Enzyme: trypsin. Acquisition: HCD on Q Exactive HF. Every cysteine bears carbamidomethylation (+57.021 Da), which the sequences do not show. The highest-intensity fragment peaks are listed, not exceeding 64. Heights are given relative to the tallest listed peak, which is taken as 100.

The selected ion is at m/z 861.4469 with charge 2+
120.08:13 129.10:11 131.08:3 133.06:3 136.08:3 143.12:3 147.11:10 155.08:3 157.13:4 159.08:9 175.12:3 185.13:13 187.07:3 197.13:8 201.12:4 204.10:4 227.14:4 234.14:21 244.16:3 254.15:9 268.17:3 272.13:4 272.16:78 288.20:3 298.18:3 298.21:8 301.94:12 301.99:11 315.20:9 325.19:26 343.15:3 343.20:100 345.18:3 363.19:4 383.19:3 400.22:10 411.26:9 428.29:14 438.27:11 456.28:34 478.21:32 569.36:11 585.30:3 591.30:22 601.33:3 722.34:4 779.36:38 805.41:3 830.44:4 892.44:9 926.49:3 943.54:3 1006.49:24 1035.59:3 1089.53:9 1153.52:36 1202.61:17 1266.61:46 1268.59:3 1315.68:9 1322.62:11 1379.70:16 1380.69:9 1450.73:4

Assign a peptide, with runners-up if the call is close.
SALAILM(ox)NLGMIDESK
Confidence in the match: near certain, 99%

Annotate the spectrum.
129.10 [y1-H2O], 131.08 [a2], 147.11 [y1], 157.13 [internal AL-CO], 159.08 [b2], 185.13 [internal AL], 234.14 [y2], 244.16 [a3], 254.15 [b3-H2O], 272.16 [b3], 298.21 [internal LAI], 315.20 [a4], 325.19 [b4-H2O], 343.20 [b4], 345.18 [y3-H2O], 363.19 [y3], 428.29 [a5], 438.27 [b5-H2O], 456.28 [b5], 478.21 [y4], 569.36 [b6], 591.30 [y5], 722.34 [y6], 779.36 [y7], 830.44 [b8], 892.44 [y8], 926.49 [b9-NH3], 943.54 [b9], 1006.49 [y9], 1089.53 [y10-CH4SO], 1153.52 [y10], 1202.61 [y11-CH4SO], 1266.61 [y11], 1315.68 [y12-CH4SO], 1379.70 [y12], 1450.73 [y13]

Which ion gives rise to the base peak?
You are looking at b4 at m/z 343.20, which corresponds to the first 4 residues (SALA), charge 1+.

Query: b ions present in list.
b2, b3, b4, b5, b6, b8 and b9.